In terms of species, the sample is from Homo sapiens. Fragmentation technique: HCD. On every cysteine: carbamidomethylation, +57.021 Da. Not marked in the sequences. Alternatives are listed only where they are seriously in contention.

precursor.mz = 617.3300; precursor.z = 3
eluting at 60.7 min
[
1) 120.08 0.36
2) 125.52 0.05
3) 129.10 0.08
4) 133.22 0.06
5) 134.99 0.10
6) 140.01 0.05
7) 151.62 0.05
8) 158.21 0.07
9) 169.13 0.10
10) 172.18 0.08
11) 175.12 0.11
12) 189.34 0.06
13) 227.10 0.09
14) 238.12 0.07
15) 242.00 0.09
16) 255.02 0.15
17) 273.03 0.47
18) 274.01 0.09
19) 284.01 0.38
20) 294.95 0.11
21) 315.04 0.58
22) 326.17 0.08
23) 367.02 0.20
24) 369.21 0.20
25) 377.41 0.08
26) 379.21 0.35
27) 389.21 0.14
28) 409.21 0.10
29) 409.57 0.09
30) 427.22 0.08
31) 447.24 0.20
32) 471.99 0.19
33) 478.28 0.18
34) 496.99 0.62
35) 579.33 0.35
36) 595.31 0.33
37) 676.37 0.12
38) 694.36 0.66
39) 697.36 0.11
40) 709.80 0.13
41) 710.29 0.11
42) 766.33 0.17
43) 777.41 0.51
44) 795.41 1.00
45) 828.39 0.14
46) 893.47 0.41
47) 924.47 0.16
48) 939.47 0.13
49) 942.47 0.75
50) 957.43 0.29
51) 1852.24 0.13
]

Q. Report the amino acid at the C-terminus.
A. Arginine, R.

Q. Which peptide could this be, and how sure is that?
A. {"PGTLPEVTLFTDTVGFR": 0.99}

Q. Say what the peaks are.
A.
* 120.08 = imm. F
* 175.12 = y1
* 227.10 = internal-PE
* 238.12 = b3-H2O
* 326.17 = internal-PEV
* 369.21 = b4
* 379.21 = y3
* 427.22 = internal-PEVT
* 478.28 = y4
* 579.33 = y5
* 595.31 = b6
* 676.37 = b7-H2O
* 694.36 = y6
* 777.41 = b8-H2O
* 795.41 = y7
* 924.47 = y8-H2O
* 942.47 = y8

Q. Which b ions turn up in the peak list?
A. b4 and b6.